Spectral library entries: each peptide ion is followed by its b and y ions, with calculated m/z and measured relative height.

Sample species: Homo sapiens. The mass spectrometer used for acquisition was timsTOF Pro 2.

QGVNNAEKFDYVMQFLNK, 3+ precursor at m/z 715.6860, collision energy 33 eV
285.1557 49 <b3>
374.2398 58 <y3>
440.2415 20 <y7++>
521.3082 100 <y4>
552.2595 42 <b10++>
584.2787 28 <b6>
649.3668 47 <y5>
683.3253 50 <b12++>
713.3213 23 <b7>
716.8683 44 <y11++>
780.4073 20 <y6>
781.3896 10 <y12++>
873.9296 49 <y14++>
879.4757 38 <y7>
980.4853 24 <y16++>
999.9725 41 <b17++>
1008.9960 56 <y17++>
1042.5391 20 <y8>
1157.5659 10 <y9>
1304.6344 21 <y10>
1432.7294 43 <y11>
1496.6838 38 <b13>

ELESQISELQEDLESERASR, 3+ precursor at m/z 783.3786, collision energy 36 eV
243.1339 54 <b2>
353.1855 67 <y6++>
372.1765 26 <b3>
459.2086 43 <b4>
474.2489 33 <y8++>
489.2892 56 <y4>
587.2672 30 <b5>
596.2836 43 <y10++>
618.3318 29 <y5>
660.3129 29 <y11++>
700.3512 55 <b6>
705.3638 23 <y6>
716.8550 70 <y12++>
781.3763 30 <y13++>
824.8923 100 <y14++>
881.4343 57 <y15++>
945.4636 31 <y16++>
988.9796 55 <y17++>
1029.5099 11 <b9>
1053.5009 11 <y18++>

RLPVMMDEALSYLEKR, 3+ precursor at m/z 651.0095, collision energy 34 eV
303.2139 34 <y2>
432.2565 5 <y3>
466.3136 5 <b4>
522.2543 22 <b9++>
545.3406 26 <y4>
597.3541 33 <b5>
708.4039 18 <y5>
728.3946 9 <b6>
795.4359 100 <y6>
843.4216 41 <b7>
908.5200 29 <y7>
972.4641 16 <b8>
979.5571 17 <y8>
1043.5012 18 <b9>
1108.5997 16 <y9>
1156.5853 11 <b10>
1223.6266 10 <y10>

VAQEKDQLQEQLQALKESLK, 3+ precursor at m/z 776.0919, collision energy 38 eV
299.1714 100 <b3>
347.2289 67 <y3>
428.2140 46 <b4>
456.7429 35 <b8++>
476.2715 65 <y4>
515.3188 36 <y9++>
520.7722 78 <b9++>
556.3090 14 <b5>
585.2935 89 <b10++>
604.3665 83 <y5>
643.8694 15 <y11++>
649.3228 53 <b11++>
671.3359 75 <b6>
717.4505 71 <y6>
788.4876 64 <y7>
799.3945 15 <b7>
805.4127 62 <b14++>
885.9835 15 <y15++>
912.4785 64 <b8>
916.5462 14 <y8>
950.0309 61 <y16++>
1014.5522 60 <y17++>
1029.6302 36 <y9>
1040.5371 47 <b9>
1090.5815 46 <b19++>
1114.1001 31 <y19++>
1157.6888 32 <y10>
1169.5797 93 <b10>
1286.7314 62 <y11>
1410.7223 35 <b12>
1414.7900 64 <y12>

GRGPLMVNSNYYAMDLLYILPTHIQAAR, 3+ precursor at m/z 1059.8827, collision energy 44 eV
447.2512 100 <y8++>
503.7933 44 <y9++>
560.3353 19 <y10++>
595.2928 50 <b11++>
641.8669 38 <y11++>
891.9188 52 <b16++>
893.4952 75 <y8>
948.4608 21 <b17++>
1006.5792 60 <y9>
1119.6633 19 <y10>
1143.0765 23 <b20++>
1282.7267 19 <y11>
1352.6416 67 <b12>
1423.6787 44 <b13>

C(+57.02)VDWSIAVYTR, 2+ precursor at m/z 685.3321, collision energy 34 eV
260.1064 69 <b2>
375.1333 100 <b3>
439.2299 10 <y3>
538.2984 40 <y4>
561.2126 17 <b4>
609.3355 35 <y5>
648.2446 24 <b5>
722.4196 64 <y6>
761.3287 35 <b6>
809.4516 64 <y7>
832.3658 52 <b7>
995.5309 36 <y8>
1110.5579 72 <y9>
1209.6262 9 <y10>

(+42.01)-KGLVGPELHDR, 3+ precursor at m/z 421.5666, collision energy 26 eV
335.1694 41 <y5++>
383.6957 36 <y6++>
412.2065 39 <y7++>
427.2048 49 <y3>
540.2889 100 <y4>
669.3315 35 <y5>
766.3842 38 <y6>
823.4057 28 <y7>
922.4741 21 <y8>

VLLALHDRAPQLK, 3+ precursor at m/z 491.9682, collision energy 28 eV
482.7698 100 <y8++>
539.3118 45 <y9++>
574.8304 96 <y10++>
631.3724 80 <y11++>
687.9144 49 <y12++>
762.4509 59 <b7>

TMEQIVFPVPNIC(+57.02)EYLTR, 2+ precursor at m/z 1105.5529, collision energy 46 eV
276.1666 12 <y2>
362.1380 12 <b3>
490.1966 41 <b4>
552.3140 11 <y4>
603.2807 100 <b5>
681.3566 22 <y5>
702.3491 51 <b6>
841.3873 23 <y6>
849.4175 41 <b7>
946.4703 12 <b8>
1045.5387 10 <b9>
1165.5670 35 <y9>
1264.6354 21 <y10>
1361.6882 42 <y11>
1508.7566 39 <y12>
1607.8251 45 <y13>

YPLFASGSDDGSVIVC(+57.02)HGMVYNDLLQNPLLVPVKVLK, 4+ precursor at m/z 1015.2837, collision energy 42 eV
374.2074 32 <b3>
487.3603 39 <y4>
521.2758 79 <b4>
553.3890 35 <y10++>
610.4105 73 <y11++>
674.4398 87 <y12++>
679.3450 13 <b6>
683.4814 61 <y6>
730.9818 16 <y13++>
782.5499 56 <y7>
895.6339 58 <y8>
931.9225 35 <b18++>
1033.1246 55 <y18++>
1046.9769 100 <b20++>
1105.7708 78 <y10>
1128.5087 68 <b21++>
1195.6851 56 <y21++>
1197.5059 34 <b12>
1219.8136 48 <y11>
1243.0436 31 <b23++>
1275.7004 70 <y22++>
1299.5856 14 <b24++>
1325.2346 27 <y23++>
1347.8722 39 <y12>
1356.1277 56 <b25++>
1409.6583 32 <b14>
1420.1570 13 <b26++>
1477.1783 16 <b27++>

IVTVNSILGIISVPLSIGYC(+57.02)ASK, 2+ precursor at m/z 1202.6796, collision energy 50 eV
305.1819 54 <y3>
314.2074 58 <b3>
413.2758 24 <b4>
465.2126 38 <y4>
527.3188 46 <b5>
614.3508 38 <b6>
628.2759 43 <y5>
685.2974 21 <y6>
727.4349 10 <b7>
798.3815 45 <y7>
840.5189 10 <b8>
885.4135 21 <y8>
897.5404 19 <b9>
1010.6245 68 <b10>
1095.5503 100 <y10>
1123.7085 28 <b11>
1194.6188 24 <y11>
1210.7406 10 <b12>
1281.6508 81 <y12>
1309.8090 10 <b13>
1394.7349 42 <y13>
1507.8188 20 <y14>
1564.8403 19 <y15>
1677.9244 21 <y16>

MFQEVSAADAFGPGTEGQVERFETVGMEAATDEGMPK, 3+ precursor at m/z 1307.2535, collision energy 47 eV
407.1747 78 <b3>
635.2858 75 <b5>
722.3178 75 <b6>
864.3920 38 <b8>
979.4189 82 <b9>
1050.4561 58 <b10>
1197.5245 17 <b11>
1236.5236 100 <y12>
1362.1180 17 <y26++>
1435.6522 22 <y27++>
1436.6396 18 <y14>
1565.6821 45 <y15>